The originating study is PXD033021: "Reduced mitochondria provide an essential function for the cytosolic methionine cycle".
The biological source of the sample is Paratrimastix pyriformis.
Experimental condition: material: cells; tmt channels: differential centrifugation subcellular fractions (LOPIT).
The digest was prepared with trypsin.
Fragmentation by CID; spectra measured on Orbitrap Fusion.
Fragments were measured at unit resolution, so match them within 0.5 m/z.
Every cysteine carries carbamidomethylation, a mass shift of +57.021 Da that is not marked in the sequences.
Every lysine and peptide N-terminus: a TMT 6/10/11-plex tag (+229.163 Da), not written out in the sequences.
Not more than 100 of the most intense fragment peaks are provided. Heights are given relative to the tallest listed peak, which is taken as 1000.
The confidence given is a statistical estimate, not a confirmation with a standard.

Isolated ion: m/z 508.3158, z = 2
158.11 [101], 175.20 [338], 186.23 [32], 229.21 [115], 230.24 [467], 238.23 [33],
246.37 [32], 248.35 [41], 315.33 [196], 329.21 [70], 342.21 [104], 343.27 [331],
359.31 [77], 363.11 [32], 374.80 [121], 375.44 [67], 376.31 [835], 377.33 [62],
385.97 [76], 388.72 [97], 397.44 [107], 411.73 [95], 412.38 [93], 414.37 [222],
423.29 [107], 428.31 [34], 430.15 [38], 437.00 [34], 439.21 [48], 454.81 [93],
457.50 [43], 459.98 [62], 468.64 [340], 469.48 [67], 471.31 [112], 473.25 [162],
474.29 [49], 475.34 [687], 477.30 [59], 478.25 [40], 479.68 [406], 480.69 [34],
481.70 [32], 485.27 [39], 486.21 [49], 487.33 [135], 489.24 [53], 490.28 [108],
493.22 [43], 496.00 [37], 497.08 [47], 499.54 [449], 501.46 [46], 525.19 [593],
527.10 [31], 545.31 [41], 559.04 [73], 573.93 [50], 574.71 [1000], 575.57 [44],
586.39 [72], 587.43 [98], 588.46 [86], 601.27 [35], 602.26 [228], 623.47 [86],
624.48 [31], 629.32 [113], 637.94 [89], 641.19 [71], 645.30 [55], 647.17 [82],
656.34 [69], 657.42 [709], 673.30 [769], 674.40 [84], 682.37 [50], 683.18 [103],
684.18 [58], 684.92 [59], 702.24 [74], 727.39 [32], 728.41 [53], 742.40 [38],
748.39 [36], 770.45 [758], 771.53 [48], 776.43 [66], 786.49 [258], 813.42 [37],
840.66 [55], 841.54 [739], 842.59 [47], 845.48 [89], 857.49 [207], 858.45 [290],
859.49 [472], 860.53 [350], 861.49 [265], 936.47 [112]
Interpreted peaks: {"175.20": "y1+ +R", "246.37": "y2+ +A", "359.31": "y3+ +L", "545.31": "y4+ +W", "602.26": "y5+ +G", "673.30": "y6+ +A", "343.27": "b1+ +I", "414.37": "b2+ +A", "471.31": "b3+ +G", "657.42": "b4+ +W", "770.45": "b5+ +L", "841.54": "b6+ +A", "158.11": "y1-NH3+", "229.21": "y2-NH3+", "342.21": "y3-NH3+", "656.34": "y6-NH3+", "315.33": "a1+", "499.54": "prec-H2O++", "674.40": "y6+ M+1", "771.53": "b5+ M+1", "842.59": "b6+ M+1"}
What it could be:
* IAGWLAR (99%)
Calculated mass: 1014.6177 Da; Bonds covered: 6 of 6; Organism: Paratrimastix pyriformis; Observed mass: 1014.617 Da; Residues the ladder does not order: none